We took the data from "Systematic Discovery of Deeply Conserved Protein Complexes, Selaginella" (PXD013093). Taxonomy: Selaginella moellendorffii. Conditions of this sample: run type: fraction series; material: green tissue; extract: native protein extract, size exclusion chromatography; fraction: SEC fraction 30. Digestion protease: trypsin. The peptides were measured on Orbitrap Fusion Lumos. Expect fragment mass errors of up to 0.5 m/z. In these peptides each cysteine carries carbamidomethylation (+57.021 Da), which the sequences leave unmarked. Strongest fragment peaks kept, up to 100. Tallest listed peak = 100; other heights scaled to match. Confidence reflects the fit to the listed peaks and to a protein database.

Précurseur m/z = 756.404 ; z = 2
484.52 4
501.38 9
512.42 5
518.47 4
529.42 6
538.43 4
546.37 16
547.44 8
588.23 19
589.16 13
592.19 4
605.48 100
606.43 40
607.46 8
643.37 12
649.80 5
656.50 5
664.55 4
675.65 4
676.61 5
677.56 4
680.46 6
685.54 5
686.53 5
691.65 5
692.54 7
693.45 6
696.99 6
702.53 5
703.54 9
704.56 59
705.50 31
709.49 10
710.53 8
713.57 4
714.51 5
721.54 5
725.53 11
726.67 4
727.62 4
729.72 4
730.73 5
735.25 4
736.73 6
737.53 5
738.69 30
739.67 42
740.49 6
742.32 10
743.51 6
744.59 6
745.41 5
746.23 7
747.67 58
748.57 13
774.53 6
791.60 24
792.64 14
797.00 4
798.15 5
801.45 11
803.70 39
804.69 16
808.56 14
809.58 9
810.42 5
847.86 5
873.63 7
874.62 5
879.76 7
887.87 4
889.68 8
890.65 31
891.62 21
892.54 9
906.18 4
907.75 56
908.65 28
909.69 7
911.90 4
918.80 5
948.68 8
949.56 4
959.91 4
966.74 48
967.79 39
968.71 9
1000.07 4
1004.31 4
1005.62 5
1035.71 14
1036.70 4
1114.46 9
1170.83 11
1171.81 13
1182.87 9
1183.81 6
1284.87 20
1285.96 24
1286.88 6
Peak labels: a5 518.47; b5-NH3 529.42; b5 546.37; b5 iso1 547.44; y5 605.48; y5 iso1 606.43; b6-NH3 692.54; y6 704.56; y6 iso1 705.50; b6 709.49; precursor-H2O^2 747.67; b7-NH3 791.60; b7-NH3 iso1 792.64; y7 803.70; y7 iso1 804.69; b7 808.56; b7 iso1 809.58; b8-H2O 889.68; b8-NH3 890.65; b8-NH3 iso1 891.62; b8 907.75; b8 iso1 908.65; y8 966.74; y10 1170.83; y11 1284.87
Peptide call: NINGFYVVPYGIR
Chance of being right: 0.99
Other candidates: -
Share of listed intensity explained: 53% | Cleavages seen: 6 of 12 | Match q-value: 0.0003 | Neutral mass: 1510.793 Da | Residues whose order the peaks leave open: N1-I2, G4-F5, P9-R13